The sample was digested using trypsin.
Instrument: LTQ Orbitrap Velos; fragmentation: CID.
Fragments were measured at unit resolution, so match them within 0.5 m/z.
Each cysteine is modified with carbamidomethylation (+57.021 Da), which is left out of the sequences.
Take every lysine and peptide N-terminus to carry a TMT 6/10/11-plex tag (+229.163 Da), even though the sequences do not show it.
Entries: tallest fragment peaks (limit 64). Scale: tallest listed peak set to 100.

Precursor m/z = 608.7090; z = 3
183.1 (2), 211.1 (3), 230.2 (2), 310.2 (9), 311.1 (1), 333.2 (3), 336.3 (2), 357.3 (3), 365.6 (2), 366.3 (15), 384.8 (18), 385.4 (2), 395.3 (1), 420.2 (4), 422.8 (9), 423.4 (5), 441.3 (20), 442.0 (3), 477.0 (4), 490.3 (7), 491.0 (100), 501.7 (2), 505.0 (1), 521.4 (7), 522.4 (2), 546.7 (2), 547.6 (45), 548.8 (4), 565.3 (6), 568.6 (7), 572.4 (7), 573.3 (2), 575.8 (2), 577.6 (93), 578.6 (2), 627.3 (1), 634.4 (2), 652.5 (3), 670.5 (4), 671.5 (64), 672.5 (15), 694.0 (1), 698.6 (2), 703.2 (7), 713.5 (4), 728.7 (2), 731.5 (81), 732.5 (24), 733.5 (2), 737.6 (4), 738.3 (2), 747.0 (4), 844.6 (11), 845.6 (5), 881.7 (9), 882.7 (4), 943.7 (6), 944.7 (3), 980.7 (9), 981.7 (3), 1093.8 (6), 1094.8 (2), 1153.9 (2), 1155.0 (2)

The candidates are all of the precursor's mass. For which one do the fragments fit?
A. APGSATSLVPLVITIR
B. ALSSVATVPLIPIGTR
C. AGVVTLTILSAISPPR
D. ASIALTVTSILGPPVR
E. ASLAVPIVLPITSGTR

Option E.

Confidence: 99%
Interpreted peaks: [(333.2, "y3 +GTR"), (420.2, "y4 +S"), (521.4, "y5 +T"), (634.4, "y6 +I"), (731.5, "y7 +P"), (366.3, "y7++"), (844.6, "y8 +L"), (422.8, "y8++"), (943.7, "y9 +V"), (1153.9, "y11 +PI"), (577.6, "y11++"), (572.4, "b4"), (671.5, "b5 +V"), (384.8, "b6++ +P"), (881.7, "b7 +I"), (441.3, "b7++"), (980.7, "b8 +V"), (491.0, "b8++"), (1093.8, "b9 +L"), (547.6, "b9++"), (652.5, "b11++ +PI"), (703.2, "b12++ +T"), (713.5, "y7-H2O"), (568.6, "y11-H2O++"), (737.6, "b13-H2O++"), (522.4, "y5 13C"), (573.3, "b4 13C"), (672.5, "b5 13C"), (732.5, "y7 13C"), (845.6, "y8 13C"), (882.7, "b7 13C"), (944.7, "y9 13C"), (981.7, "b8 13C"), (1094.8, "b9 13C"), (1155.0, "y11 13C")]